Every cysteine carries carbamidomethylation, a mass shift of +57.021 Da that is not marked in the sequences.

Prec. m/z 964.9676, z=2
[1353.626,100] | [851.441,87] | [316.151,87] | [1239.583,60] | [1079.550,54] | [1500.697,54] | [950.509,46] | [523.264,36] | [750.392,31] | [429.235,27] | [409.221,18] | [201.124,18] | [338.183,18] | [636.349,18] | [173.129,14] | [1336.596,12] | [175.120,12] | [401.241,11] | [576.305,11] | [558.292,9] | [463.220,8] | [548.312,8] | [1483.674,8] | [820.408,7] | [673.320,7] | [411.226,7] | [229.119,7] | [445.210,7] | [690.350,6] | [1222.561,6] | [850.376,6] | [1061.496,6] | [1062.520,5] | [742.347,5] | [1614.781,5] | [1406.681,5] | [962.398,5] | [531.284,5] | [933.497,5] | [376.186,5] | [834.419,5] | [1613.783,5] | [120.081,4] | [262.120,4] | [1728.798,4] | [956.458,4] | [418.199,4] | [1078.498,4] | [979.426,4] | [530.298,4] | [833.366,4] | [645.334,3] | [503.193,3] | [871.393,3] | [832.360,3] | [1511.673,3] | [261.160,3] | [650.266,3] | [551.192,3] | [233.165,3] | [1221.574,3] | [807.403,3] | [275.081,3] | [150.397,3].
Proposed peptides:
- SLDLFNCEVTNLNAYR - very strong
Modified residues: only the fixed ones
Calculated mass: 1927.9098 Da
Cleavages seen: 14 of 15
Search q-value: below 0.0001
Organism: Mus musculus
Measured neutral mass: 1927.921 Da
Assigned peaks: 1353.626 y11; 851.441 y7; 316.151 b3; 1239.583 y10; 1079.550 y9; 1500.697 y12; 950.509 y8; 523.264 y4; 750.392 y6; 429.235 b4; 409.221 y3; 201.124 b2; 338.183 y2; 636.349 y5; 173.129 a2; 1336.596 y11-NH3; 175.120 y1; 401.241 a4; 576.305 b5; 558.292 b5-H2O; 548.312 a5; 1483.674 y12-NH3; 673.320 b6-NH3; 411.226 b4-H2O; 229.119 internal LD; 690.350 b6; 1222.561 y10-NH3; 850.376 b7; 1062.520 y9-NH3; 1614.781 y13 M+1; 962.398 b8-NH3; 376.186 internal DLF; 834.419 y7-NH3; 1613.783 y13; 120.081 immonium F; 262.120 internal FN; 1728.798 y14; 956.458 prec-NH3²⁺; 1078.498 b9; 979.426 b8; 503.193 internal NCEV; 261.160 internal LF; 551.192 internal FNCE; 233.165 internal LF-CO; 1221.574 y10-H2O; 275.081 internal NC

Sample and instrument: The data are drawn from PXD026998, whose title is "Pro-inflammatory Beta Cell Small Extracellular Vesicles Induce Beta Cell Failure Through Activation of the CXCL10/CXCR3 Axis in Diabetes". Derived from Mus musculus. The sample: strain: MIN6; material: small extracellular vesicles from beta cells. The digesting enzyme was trypsin. The mass spectrometer used was Orbitrap Fusion Lumos, with HCD as the fragmentation method.